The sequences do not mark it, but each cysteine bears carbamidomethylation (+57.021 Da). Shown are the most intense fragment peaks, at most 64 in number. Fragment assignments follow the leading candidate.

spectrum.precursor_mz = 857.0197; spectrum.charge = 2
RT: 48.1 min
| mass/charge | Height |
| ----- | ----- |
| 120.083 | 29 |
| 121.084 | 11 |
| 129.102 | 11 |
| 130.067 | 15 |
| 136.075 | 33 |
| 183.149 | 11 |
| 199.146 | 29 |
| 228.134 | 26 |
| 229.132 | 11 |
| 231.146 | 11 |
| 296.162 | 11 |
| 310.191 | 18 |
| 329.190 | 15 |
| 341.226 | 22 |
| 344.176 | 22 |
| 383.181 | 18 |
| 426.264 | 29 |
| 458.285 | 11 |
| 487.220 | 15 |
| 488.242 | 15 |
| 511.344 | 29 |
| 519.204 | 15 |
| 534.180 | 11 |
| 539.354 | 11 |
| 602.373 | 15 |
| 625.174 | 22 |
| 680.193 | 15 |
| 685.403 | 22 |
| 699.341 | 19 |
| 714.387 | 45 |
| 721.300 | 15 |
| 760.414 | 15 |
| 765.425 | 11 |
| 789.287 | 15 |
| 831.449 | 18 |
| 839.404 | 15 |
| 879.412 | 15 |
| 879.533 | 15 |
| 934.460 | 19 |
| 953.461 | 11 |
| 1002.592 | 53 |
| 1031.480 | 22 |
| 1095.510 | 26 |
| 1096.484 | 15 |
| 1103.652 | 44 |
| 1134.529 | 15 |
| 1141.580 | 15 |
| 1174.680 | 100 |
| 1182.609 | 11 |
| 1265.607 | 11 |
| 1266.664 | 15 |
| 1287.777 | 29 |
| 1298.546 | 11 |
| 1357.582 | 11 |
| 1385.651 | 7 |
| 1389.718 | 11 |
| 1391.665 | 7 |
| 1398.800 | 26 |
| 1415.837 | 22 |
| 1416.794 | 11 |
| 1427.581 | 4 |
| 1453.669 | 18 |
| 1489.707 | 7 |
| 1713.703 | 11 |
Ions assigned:
* 129.102 = y1-H2O
* 199.146 = b2
* 426.264 = b4
* 539.354 = b5
* 1002.592 = y9
* 1103.652 = y10
* 1174.680 = y11
* 1287.777 = y12
* 1398.800 = y13-NH3
* 1415.837 = y13
Putative peptide: VVVQIATWTLTVIAAK [good, 90%]
Precursor mass error: +0.7 ppm | Backbone bonds with an ion: 6 of 15 | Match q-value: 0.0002 | Source protein: Iron-sulfur binding oxidoreductase (E5676_scaffold202G002130, A0A5A7SHS8) | Species: Cucumis melo | Precursor neutral mass: 1712.025 Da | Order taken from the database: W8-K16

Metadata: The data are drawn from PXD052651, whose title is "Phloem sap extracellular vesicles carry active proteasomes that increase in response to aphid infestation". The biological source of the sample is Cucumis melo var. momordica. Sample details: material: phloem sap extracellular vesicles. Proteolysis: trypsin. Note that the instrument was TripleTOF 5600.